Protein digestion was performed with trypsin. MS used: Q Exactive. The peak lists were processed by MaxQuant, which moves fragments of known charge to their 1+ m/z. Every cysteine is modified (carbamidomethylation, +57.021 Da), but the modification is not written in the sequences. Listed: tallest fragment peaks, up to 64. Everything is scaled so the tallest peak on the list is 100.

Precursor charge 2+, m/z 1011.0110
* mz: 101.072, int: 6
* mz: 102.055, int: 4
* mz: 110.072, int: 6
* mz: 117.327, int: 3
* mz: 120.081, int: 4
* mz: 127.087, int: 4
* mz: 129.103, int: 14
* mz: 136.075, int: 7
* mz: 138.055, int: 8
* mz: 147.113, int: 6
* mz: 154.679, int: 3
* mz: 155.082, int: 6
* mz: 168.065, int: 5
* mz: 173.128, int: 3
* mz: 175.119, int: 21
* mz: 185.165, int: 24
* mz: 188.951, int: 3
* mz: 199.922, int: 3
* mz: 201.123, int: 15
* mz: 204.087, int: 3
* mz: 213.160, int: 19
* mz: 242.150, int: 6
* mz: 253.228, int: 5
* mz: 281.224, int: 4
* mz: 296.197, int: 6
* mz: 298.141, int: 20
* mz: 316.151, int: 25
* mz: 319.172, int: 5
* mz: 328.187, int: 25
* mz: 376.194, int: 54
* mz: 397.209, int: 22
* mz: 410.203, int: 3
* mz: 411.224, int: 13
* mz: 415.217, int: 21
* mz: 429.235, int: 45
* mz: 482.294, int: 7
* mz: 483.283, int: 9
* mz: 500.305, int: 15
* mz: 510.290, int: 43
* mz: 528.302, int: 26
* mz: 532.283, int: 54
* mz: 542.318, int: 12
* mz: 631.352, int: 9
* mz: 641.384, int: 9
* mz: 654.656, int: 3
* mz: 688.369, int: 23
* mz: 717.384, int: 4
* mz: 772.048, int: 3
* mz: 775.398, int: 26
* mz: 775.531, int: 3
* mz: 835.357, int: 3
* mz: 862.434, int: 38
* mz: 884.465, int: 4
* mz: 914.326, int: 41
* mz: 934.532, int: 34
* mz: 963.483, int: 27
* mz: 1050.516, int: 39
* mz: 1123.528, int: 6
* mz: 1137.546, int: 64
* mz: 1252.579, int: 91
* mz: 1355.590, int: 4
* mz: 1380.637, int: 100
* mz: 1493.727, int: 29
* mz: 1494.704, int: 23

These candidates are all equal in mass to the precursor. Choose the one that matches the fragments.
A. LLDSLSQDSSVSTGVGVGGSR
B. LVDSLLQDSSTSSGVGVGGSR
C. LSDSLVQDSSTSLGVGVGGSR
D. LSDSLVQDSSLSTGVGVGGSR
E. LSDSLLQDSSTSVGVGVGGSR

Candidate B, LVDSLLQDSSTSSGVGVGGSR. Matched b and y fragment ions: 8 for A, 20 for B, 8 for C, 8 for D and 8 for E.

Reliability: secure, 99%
Assigned peaks:
imm. Q	101.072
internal-SL-28	173.128
y1	175.119
a2	185.165
internal-SL	201.123
b2	213.160
internal-LQ	242.150
internal-DSL-18	298.141
internal-DSL	316.151
y3	319.172
b3	328.187
y4	376.194
b4-18	397.209
b4	415.217
internal-DSLL	429.235
a5	500.305
b5-18	510.290
b5	528.302
y6	532.283
y7	631.352
b6	641.384
y8	688.369
y9	775.398
y10	862.434
b8	884.465
y11	963.483
y12	1050.516
y13	1137.546
y14	1252.579
y15	1380.637
y16	1493.727